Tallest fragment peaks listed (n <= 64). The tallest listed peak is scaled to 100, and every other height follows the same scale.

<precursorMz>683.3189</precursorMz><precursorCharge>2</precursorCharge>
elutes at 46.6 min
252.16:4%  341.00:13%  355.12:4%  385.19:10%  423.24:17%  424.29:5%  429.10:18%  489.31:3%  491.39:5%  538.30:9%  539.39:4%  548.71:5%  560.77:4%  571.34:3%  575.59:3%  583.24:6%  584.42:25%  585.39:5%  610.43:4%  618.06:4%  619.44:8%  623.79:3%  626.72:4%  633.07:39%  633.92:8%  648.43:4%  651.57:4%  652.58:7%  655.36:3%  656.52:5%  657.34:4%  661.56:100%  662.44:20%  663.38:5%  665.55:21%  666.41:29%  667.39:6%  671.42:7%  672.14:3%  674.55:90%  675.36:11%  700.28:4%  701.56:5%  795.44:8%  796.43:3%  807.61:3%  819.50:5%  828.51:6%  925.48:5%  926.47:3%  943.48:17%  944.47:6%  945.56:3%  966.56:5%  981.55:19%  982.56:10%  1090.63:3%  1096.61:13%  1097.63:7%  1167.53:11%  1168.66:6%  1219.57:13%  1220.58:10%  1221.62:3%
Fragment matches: 423.24 y3 +FEK | 538.30 y4 +D | 666.41 y5 +K | 795.44 y6 +E | 981.55 y7 +W | 491.39 y7^2 | 1096.61 y8 +D | 1167.53 y9 +A | 584.42 y9^2 | 633.07 y10^2 +P | 385.19 b4 | 571.34 b5 +W | 700.28 b6 +E | 828.51 b7 +K | 943.48 b8 +D | 1090.63 b9 +F | 1219.57 b10 +E | 648.43 y5-H2O | 252.16 b3-H2O | 925.48 b8-H2O | 674.55 precursor-H2O^2 | 424.29 y3 13C | 539.39 y4 13C | 667.39 y5 13C | 796.43 y6 13C | 944.47 b8 13C | 982.56 y7 13C | 1097.63 y8 13C | 1168.66 y9 13C | 1220.58 b10 13C
Candidate sequences:
1. TPADWEKDFEK (prob. 0.99)
Mods: none | Error: -1.2 ppm | Intensity explained: 56% | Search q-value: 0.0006 | Precursor neutral mass: 1364.623 Da

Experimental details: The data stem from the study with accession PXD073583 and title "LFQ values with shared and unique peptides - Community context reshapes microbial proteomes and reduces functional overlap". The sample: medium: YCFA medium. The proteins were cleaved with trypsin. Peptides were fragmented with CID. The fragment scans are low resolution (about ±0.5 m/z).